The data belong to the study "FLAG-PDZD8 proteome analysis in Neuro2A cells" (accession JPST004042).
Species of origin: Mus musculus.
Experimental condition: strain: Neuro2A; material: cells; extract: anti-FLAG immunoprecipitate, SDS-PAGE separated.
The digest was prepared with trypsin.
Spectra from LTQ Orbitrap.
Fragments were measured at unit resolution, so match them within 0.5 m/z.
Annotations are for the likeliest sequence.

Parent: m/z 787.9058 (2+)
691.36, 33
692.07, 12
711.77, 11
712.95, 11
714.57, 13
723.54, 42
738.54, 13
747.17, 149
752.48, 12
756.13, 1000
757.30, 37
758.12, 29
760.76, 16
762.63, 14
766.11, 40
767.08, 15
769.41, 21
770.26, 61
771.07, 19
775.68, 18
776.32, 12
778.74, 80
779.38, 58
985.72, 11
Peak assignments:
| m/z | ion |
|---|---|
| 723.54 | y13++ |
| 769.41 | b7 |
| 778.74 | parent-H2O++ |
ID: ERIQNAGGSVM[Oxidation]IQR - 60%
Neutral mass: 1573.797 Da